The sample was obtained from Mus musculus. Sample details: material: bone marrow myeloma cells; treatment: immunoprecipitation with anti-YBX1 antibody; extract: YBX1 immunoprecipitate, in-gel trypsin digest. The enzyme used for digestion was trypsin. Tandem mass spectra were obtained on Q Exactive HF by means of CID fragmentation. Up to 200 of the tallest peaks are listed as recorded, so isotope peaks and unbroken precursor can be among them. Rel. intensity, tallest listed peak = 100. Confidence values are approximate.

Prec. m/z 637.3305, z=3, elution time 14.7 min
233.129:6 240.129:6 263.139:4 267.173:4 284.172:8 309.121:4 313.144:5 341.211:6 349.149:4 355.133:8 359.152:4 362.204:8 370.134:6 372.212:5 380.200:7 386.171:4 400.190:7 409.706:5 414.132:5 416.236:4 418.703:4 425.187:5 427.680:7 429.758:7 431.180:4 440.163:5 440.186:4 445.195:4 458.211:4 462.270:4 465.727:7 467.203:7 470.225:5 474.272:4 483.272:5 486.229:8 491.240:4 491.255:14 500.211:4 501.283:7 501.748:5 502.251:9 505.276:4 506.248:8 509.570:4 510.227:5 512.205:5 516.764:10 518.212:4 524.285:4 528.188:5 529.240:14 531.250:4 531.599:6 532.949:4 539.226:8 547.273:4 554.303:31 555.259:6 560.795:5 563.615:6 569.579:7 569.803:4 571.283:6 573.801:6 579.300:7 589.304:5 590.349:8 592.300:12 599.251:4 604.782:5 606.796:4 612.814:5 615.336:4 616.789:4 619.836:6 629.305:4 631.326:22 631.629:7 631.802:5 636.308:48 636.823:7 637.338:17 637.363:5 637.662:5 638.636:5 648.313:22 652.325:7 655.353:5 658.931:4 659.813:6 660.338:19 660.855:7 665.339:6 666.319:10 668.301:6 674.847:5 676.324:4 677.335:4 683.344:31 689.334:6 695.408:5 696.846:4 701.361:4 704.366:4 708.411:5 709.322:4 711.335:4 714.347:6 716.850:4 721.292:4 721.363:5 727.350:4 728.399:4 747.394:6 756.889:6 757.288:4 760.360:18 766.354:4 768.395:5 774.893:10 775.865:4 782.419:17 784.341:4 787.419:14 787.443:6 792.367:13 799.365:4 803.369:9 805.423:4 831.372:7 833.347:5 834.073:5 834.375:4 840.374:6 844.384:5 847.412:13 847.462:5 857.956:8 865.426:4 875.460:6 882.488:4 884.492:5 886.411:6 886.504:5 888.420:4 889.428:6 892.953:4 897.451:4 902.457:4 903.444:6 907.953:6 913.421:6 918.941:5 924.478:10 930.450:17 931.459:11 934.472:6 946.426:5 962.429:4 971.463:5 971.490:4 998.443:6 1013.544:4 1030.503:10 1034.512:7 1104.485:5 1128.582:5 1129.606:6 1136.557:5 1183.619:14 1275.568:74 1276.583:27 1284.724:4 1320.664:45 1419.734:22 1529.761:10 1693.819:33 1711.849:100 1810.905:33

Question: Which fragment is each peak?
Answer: 284.172: y(2); 554.303: y(5); 683.344: y(6); 782.419: y(7); 1183.619: y(12); 592.300: y(12)++; 1320.664: y(13); 1419.734: y(14); 774.893: y(15)++; 1711.849: y(16); 571.283: y(16)+++; 1810.905: y(17); 362.204: b(3); 491.255: b(4); 1128.582: b(11); 665.339: y(6)-H2O; 666.319: y(6)-NH3; 652.325: y(13)-NH3++; 701.361: y(14)-H2O++; 1693.819: y(16)-H2O; 847.412: y(16)-H2O++; 897.451: y(17)-NH3++; 506.248: b(10)-H2O++; 727.350: b(14)-NH3++; 631.326: precursor-H2O+++; 263.139: VY internal; 529.240: YEVH internal

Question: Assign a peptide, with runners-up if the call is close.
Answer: VVYEVHSGGTVVENGVHK (near certain, 99%)